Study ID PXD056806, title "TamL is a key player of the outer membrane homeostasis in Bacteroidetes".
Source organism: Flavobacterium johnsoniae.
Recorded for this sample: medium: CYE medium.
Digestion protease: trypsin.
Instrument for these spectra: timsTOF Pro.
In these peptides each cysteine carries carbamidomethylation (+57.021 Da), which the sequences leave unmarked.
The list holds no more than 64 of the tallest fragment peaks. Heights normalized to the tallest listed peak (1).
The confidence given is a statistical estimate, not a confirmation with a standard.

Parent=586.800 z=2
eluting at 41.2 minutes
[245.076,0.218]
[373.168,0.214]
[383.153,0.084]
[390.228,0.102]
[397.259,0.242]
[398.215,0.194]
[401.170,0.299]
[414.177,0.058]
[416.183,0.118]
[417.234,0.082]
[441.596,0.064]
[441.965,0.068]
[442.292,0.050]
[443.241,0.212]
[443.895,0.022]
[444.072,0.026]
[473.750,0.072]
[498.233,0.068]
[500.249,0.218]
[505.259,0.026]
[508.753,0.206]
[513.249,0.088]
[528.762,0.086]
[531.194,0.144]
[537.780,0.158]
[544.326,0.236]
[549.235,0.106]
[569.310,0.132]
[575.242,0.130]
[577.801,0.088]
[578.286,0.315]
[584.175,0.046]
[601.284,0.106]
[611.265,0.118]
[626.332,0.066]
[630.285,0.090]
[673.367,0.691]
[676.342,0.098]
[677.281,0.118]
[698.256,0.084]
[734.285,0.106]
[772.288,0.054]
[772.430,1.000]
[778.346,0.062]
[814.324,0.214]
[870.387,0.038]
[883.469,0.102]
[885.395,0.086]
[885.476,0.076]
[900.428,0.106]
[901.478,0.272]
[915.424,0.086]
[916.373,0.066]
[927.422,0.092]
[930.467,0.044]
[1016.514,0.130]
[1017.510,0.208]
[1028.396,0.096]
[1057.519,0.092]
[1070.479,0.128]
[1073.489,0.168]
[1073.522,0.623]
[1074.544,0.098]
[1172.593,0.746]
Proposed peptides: {"VGDEVEFHLK": "99%"}
Modifications: none
Elemental formula: C53H81N13O17
Calculated mass: 1171.5873 Da
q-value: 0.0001
Neutral mass: 1171.585 Da
Residues whose order the peaks leave open: H8-K10
Peak labels: 397.259 y3 +HLK, 544.326 y4 +F, 673.367 y5 +E, 772.430 y6 +V, 901.478 y7 +E, 1016.514 y8 +D, 508.753 y8++, 1073.522 y9 +G, 401.170 b4, 883.469 y7-H2O, 500.249 y8-NH3++, 528.762 y9-NH3++, 383.153 b4-H2O, 611.265 b6-H2O, 577.801 p-H2O++, 578.286 p-NH3++, 1172.593 p, 245.076 int DE, 414.177 int EFH, 513.249 int VEFH